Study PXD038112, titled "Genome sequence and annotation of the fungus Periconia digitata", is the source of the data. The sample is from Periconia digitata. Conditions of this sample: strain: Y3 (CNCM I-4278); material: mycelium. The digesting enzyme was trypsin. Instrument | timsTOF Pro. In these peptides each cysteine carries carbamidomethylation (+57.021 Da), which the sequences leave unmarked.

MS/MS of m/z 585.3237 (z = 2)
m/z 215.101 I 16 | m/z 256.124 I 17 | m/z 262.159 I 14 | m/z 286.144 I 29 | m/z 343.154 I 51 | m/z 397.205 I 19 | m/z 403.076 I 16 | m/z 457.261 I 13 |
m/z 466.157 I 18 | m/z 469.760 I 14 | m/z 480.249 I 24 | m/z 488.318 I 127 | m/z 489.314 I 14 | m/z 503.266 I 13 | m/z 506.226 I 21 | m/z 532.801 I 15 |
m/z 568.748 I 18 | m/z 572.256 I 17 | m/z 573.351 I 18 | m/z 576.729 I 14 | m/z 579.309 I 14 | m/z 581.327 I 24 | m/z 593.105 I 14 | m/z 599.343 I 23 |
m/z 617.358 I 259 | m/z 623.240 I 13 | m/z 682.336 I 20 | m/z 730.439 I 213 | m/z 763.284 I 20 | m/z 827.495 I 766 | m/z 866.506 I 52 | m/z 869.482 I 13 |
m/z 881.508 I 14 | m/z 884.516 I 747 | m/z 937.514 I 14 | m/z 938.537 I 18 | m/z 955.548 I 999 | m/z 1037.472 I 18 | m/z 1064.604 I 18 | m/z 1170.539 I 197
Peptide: DVAGPLEILSR
Conf.: 0.99
Could also be: -
Elemental formula: C51H88N14O17; Precursor error: -10.5 ppm; Bond coverage: 6 of 10; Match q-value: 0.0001; Protein match: DJ-1/PfpI domain-containing protein (PDIGIT_LOCUS9100, A0A9W4UJG5); Protein's organism: Periconia digitata; Termini: one end was not made by the enzyme
Identified fragments:
488.318: y(4)
617.358: y(5)
730.439: y(6)
827.495: y(7)
884.516: y(8)
955.548: y(9)
215.101: b(2)
343.154: b(4)
682.336: b(7)
599.343: y(5)-H2O
866.506: y(8)-H2O
469.760: y(9)-NH3²⁺
397.205: int GPLE